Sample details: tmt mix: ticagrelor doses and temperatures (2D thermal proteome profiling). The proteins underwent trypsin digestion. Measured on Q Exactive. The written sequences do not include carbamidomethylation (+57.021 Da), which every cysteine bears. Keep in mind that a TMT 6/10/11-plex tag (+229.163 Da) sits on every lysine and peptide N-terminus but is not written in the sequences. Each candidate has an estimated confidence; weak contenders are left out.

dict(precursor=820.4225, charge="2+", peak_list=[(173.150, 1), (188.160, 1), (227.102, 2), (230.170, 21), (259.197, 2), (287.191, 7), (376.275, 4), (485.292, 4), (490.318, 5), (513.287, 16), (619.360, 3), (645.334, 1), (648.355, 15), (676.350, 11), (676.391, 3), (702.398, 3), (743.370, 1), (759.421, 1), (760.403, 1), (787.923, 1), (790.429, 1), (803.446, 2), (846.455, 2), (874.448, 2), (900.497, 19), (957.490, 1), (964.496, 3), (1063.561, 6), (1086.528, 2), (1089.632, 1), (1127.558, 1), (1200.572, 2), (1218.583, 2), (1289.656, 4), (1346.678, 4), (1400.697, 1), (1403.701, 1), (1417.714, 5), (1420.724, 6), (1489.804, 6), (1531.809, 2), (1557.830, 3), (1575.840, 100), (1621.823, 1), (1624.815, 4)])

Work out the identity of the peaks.
376.275  y1
490.318  y2
619.360  y3
964.496  y6
1127.558  y7
287.191  b1
513.287  b3
676.350  b4
874.448  b6
702.398  y4-CH4SO
803.446  y5-CH4SO
900.497  y6-CH4SO
1063.561  y7-CH4SO
1289.656  y9-CH4SO
957.490  b7-CH4SO
1086.528  b8-CH4SO
1200.572  b9-CH4SO
259.197  a1
485.292  a3
648.355  a4
846.455  a6
230.170  intact tag

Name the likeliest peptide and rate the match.
GPEYPTM(ox)ENK
Probability: 0.99
Alternative assignments: none close

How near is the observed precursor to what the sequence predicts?
Theory gives m/z 820.4237; the error is then -1.5 ppm.

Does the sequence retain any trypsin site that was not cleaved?
There are none.